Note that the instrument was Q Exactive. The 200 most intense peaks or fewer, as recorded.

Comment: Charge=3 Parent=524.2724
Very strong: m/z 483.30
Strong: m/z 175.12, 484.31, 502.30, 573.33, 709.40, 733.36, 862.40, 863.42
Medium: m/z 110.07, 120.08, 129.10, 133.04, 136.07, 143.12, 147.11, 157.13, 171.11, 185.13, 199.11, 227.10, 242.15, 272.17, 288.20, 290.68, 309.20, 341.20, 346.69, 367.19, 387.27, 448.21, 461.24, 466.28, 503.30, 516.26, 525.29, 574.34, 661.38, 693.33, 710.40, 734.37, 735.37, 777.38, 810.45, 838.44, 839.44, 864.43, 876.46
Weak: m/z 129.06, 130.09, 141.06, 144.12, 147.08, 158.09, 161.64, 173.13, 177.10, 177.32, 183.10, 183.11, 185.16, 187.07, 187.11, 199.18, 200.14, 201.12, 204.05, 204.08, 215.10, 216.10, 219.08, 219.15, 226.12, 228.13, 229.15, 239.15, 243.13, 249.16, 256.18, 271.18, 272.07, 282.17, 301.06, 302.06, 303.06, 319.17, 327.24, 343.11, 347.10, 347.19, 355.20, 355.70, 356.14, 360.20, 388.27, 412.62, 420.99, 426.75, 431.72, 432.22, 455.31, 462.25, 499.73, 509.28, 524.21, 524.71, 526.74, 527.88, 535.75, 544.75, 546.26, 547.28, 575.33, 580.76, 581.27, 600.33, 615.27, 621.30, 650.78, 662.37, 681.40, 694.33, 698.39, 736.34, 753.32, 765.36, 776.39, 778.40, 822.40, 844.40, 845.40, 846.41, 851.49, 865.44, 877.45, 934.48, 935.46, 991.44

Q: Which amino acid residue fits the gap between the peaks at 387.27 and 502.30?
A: A difference of 115.03 is observed; it matches aspartate (D), residue mass 115.03.

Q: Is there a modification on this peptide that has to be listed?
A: Yes. Modification(s): carbamidomethylation on C8.

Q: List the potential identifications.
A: VRLNPEEC(+57.02)ADVLR 99%

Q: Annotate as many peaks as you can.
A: 175.12 y1; 288.20 y2; 387.27 y3; 502.30 y4; 573.33 y5; 733.36 y6; 367.19 y6 2+; 862.40 y7; 991.44 y8; 544.75 y9 2+; 256.18 b2; 483.30 b4; 242.15 b4 2+; 290.68 b5 2+; 709.40 b6; 355.20 b6 2+; 838.44 b7; 499.73 b8 2+; 158.09 y1-NH3; 271.18 y2-NH3; 844.40 y7-H2O; 535.75 y9-H2O 2+; 239.15 b2-NH3; 120.08 b2-NH3 2+; 466.28 b4-NH3; 282.17 b5-NH3 2+; 346.69 b6-NH3 2+; 526.74 b9-NH3 2+; 455.31 a4; 681.40 a6; 810.45 a7; 187.07 int AD; 187.11 int DV-CO; 199.11 int PE-CO; 200.14 int LN-CO; 215.10 int DV; 227.10 int PE; 228.13 int LN; 347.10 int C(+57.02)AD; 356.14 int PEE; 133.04 Imm-C(cam); 347.19 b6-NH3 2+ 13C; 355.70 b6 2+ 13C; 388.27 y3 13C; 484.31 b4 13C; 503.30 y4 13C; 574.34 y5 13C; 710.40 b6 13C; 734.37 y6 13C; 735.37 y6 13C2; 839.44 b7 13C; 845.40 y7-H2O 13C; 846.41 y7-H2O 13C2; 863.42 y7 13C; 864.43 y7 13C2; 865.44 y7 13C3

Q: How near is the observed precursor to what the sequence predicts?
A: That is an error of +1.3 ppm, since the calculated m/z is 524.2717.